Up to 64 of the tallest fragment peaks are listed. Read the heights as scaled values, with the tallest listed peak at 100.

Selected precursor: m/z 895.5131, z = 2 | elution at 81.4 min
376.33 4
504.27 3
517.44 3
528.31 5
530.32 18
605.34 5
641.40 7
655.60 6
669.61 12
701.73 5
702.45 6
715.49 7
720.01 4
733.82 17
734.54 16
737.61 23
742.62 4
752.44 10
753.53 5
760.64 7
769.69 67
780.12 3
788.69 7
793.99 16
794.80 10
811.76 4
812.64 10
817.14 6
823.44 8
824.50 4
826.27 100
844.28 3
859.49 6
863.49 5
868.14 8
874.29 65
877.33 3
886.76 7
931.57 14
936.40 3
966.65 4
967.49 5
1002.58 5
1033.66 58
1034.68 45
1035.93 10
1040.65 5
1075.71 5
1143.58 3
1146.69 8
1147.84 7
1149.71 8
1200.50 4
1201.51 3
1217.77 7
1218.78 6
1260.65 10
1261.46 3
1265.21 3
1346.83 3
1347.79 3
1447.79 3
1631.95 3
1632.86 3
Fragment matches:
376.33: y1+
530.32: y3+
715.49: y5+
931.57: y7+
1002.58: y8+
1149.71: y9+
1447.79: y12+
528.31: b3+
788.69: b5+
859.49: b6+
1075.71: b8+
1260.65: b10+
760.64: a5+
886.76: precursor-H2O++
1261.46: b10+ isotope
Possible identities:
* [TMT6plex]-LANLFASEGQPGK[TMT6plex]	99%
Chemical formula: C75[13C]8H134N18[15N]2O23 | Calculated monoisotopic mass: 1789.0140 Da | Bonds covered: 8 of 12 | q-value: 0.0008 | Protein match: Ester hydrolase C11orf54 (C11orf54, Q9H0W9) | Protein positions: 157-169 | Protein's organism: Homo sapiens | Peptide ends: one end was not made by the enzyme

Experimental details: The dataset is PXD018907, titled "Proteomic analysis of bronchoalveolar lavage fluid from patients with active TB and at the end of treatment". The sample was obtained from Homo sapiens. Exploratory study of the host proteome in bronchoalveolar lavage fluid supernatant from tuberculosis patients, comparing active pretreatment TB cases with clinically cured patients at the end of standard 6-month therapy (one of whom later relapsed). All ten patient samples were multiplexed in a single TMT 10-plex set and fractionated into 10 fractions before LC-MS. Sample details: material: bronchoalveolar lavage fluid supernatant; mixed groups: active TB pretreatment and end of treatment in one TMT set; extract: albumin and IgG depleted, C18 StageTip fractionated peptides; fraction: fraction 7. Proteins were cut into peptides with trypsin. Peptides were fragmented with CID and the spectra were recorded on Orbitrap Fusion Lumos. Fragment tolerance: 0.5 m/z.